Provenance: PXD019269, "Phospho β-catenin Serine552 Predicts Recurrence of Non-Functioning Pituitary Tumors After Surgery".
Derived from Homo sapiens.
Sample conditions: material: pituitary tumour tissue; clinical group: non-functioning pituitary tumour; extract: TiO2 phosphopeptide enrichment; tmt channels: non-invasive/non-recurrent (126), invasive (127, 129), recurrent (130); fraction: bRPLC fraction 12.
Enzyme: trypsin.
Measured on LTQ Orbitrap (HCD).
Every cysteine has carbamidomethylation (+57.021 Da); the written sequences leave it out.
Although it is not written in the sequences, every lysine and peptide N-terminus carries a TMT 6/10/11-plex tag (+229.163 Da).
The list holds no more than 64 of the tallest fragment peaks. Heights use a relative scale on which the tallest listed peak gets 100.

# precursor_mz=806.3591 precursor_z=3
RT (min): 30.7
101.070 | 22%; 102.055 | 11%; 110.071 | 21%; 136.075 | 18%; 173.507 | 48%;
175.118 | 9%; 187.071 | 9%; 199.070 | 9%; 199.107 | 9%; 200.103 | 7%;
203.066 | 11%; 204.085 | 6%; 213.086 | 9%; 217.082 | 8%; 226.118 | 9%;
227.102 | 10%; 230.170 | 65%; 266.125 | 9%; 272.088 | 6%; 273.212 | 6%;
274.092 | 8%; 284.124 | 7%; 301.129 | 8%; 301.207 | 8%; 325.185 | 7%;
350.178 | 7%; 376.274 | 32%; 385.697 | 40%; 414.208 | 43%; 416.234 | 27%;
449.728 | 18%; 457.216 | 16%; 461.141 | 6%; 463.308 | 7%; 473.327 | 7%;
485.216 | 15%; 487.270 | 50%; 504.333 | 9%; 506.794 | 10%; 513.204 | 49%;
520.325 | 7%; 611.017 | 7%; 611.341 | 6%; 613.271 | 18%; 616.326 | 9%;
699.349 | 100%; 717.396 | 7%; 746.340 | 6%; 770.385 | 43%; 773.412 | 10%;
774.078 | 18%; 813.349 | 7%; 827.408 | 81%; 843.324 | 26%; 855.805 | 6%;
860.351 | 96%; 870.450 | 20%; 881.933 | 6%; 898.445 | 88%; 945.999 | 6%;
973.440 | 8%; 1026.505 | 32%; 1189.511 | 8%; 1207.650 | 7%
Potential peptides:
- ADAPDAGAQSDSELPSYHQND | high
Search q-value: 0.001
Protein's organism: Homo sapiens
Observed mass: 2416.055 Da
Peptide ends: one end was not made by the enzyme
Annotation: 101.07 immonium Q, 102.06 immonium E, 110.07 immonium H, 136.08 immonium Y, 187.07 internal DA, 199.07 internal SE-H2O, 200.10 internal AQ, 203.07 internal SD, 213.09 internal PD, 217.08 internal SE, 230.17 cleaved tag, 266.13 internal HQ, 273.21 a1, 284.12 internal DAP, 301.13 internal YH, 301.21 b1, 416.23 b2, 485.22 internal PSYH, 487.27 b3, 513.20 y4, 613.27 internal PSYHQ, 699.35 b5, 770.39 b6, 827.41 b7, 843.32 y7-NH3, 860.35 y7, 870.45 a8, 898.45 b8, 973.44 y8, 1026.51 b9, 1189.51 y10